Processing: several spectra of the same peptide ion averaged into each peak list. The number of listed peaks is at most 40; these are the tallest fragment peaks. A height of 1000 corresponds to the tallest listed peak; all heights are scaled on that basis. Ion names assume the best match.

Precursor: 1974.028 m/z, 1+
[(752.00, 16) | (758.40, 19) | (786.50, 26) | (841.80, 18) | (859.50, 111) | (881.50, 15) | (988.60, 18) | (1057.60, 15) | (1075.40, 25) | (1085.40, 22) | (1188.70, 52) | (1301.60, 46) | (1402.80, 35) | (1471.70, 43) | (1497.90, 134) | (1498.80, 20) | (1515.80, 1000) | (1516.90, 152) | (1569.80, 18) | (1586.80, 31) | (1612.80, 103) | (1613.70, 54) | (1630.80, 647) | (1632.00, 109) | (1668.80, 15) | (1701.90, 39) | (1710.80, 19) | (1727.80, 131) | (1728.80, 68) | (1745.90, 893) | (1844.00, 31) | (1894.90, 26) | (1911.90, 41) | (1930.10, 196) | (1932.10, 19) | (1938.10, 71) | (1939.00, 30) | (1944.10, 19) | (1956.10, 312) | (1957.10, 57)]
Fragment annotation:
y7: 859.50
y12: 1402.80
y13: 1515.80
y14: 1630.80
y15: 1745.90
y13-H2O: 1497.90
y14-H2O: 1612.80
y15-H2O: 1727.80
parent-H2O: 1956.10
y13 13C: 1516.90
y14-H2O 13C: 1613.70
y14 13C: 1632.00
y15-H2O 13C: 1728.80
Peptide matches:
* IDDDLTLLSETLEEVLR (99%)
Elemental formula: C85H144N20O33; Taxon: Escherichia coli

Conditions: The sample analysed here came from Escherichia coli. Fragment ions were generated by CID. MS2 resolution: low (0.5 m/z tolerance).